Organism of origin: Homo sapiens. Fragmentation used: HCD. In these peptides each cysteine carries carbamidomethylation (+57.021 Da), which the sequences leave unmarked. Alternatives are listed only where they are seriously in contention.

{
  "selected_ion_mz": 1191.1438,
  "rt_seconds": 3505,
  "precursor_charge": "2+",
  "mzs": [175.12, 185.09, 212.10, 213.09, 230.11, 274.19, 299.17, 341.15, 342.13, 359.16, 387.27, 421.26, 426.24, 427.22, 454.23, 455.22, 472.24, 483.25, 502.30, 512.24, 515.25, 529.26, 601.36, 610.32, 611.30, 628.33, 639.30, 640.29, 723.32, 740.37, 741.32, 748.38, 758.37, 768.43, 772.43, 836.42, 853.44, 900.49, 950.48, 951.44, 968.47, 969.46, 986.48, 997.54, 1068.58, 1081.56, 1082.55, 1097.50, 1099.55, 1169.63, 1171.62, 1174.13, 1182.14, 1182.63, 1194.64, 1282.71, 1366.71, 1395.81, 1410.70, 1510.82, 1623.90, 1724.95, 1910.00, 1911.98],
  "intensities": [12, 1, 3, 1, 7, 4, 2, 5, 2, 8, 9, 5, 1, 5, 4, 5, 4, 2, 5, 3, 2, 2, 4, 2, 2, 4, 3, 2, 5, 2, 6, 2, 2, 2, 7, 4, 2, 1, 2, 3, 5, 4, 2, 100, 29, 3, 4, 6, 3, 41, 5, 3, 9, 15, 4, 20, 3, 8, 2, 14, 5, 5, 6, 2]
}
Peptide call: QTEIGQTLDLLTAPQGNVDLVR, probability 99%
PTMs: none; Molecular formula: C102H173N29O36; Calculated mass: 2380.2598 Da; Precursor mass error: +5.6 ppm; Intensity explained: 83%; Bonds covered: 19 of 21; Protein match: Farnesyl pyrophosphate synthase (FDPS, P14324); Position in protein: 232-253; Protein's organism: Homo sapiens
Matched peaks: 175.12 -> y1; 212.10 -> b2-18; 213.09 -> b2-17; 230.11 -> b2; 274.19 -> y2; 299.17 -> int IGQ; 341.15 -> b3-18; 342.13 -> b3-17; 359.16 -> b3; 387.27 -> y3; 454.23 -> b4-18; 455.22 -> b4-17; 472.24 -> b4; 502.30 -> y4; 512.24 -> b5-17; 529.26 -> b5; 601.36 -> y5; 639.30 -> b6-18; 640.29 -> b6-17; 758.37 -> b7; 772.43 -> y7; 853.44 -> b8-18; 900.49 -> y8; 968.47 -> b9-18; 969.46 -> b9-17; 986.48 -> b9; 997.54 -> y9; 1068.58 -> y10; 1081.56 -> b10-18; 1082.55 -> b10-17; 1169.63 -> y11; 1182.14 -> prec-18^2+; 1182.63 -> prec-17^2+; 1194.64 -> b11-18; 1282.71 -> y12; 1366.71 -> b13-18; 1395.81 -> y13; 1510.82 -> y14; 1623.90 -> y15; 1724.95 -> y16